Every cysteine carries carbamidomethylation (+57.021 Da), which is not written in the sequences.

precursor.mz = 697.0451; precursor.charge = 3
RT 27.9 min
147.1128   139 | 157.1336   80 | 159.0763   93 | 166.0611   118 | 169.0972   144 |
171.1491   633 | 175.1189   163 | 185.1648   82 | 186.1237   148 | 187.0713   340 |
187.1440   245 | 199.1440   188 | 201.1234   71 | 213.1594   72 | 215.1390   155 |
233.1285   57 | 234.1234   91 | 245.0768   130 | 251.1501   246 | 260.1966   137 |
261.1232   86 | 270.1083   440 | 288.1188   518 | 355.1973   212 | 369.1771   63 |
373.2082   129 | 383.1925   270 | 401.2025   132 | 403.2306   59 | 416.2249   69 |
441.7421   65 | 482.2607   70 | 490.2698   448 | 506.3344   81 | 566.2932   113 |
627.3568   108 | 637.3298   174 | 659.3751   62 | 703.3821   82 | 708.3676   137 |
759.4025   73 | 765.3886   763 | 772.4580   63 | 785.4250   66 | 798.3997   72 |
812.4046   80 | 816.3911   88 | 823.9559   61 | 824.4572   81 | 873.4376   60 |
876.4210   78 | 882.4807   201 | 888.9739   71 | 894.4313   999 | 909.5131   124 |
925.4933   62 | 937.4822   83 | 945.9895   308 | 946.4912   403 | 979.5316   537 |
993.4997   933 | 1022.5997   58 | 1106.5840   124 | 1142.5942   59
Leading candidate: VVDELQGPHHLDKDFVLK
ID confidence: probable
Mods: none
Elemental formula: C95H149N25O28
Calculated monoisotopic mass: 2088.1004 Da
Precursor error: +6.3 ppm
Explained intensity: 18%
Bonds covered: 6 of 17
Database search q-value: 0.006
From protein: Amidohydrolase family (COPRO5265_1117, B5Y9H8)
Protein's organism: Coprothermobacter proteolyticus
Neutral mass: 2088.113 Da
Annotation:
147.1128 y1
260.1966 y2
506.3344 y4
703.3821 y12^2
823.9559 y14^2
945.9895 y16^2
199.1440 b2
937.4822 y16-NH3^2
171.1491 a2
824.4572 y14^2 M+1
946.4912 y16^2 M+1

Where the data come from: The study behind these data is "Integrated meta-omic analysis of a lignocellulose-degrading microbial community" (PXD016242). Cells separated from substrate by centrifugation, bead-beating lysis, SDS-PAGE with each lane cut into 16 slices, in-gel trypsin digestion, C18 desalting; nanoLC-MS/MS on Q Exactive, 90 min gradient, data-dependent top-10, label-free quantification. The sample: organism: SEM1b microbial consortium (Ruminiclostridium thermocellum, Coprothermobacter proteolyticus, Methanothermobacter thermautotrophicus and others); material: cells from culture; medium: spruce cellulose medium; time: 23 h. Enzyme used for proteolysis: trypsin. MS2 spectra: HCD, acquired on Q Exactive.